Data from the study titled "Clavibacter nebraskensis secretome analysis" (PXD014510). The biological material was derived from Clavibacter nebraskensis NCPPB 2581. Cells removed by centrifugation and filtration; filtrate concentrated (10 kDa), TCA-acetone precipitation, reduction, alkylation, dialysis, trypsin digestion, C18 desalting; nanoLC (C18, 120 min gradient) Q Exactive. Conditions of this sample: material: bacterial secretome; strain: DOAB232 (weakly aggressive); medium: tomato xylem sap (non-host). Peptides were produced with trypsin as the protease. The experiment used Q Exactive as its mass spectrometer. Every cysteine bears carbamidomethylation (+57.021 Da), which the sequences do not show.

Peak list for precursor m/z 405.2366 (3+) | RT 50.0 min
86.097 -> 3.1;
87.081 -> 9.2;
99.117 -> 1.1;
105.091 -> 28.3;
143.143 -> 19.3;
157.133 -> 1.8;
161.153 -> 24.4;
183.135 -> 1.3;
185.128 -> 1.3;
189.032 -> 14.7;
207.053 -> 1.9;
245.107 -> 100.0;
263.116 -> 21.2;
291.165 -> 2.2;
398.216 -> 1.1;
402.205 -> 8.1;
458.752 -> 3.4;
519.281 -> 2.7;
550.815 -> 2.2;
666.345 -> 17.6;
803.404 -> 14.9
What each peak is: immonium L/I at 86.097, a2 at 157.133, b2 at 185.128, y3 at 291.165, internal LHF at 398.216, y7(2+) at 402.205, y8(2+) at 458.752, y5 at 519.281, y10(2+) at 550.815, y6 at 666.345, y7 at 803.404
Candidate: IALLHFIDGSK
Confidence: near certain
Modifications: none | Chemical formula: C57H92N14O15 | Intensity explained: 21% | Taxon: Clavibacter nebraskensis | Order taken from the database: I7-D8, G9-K11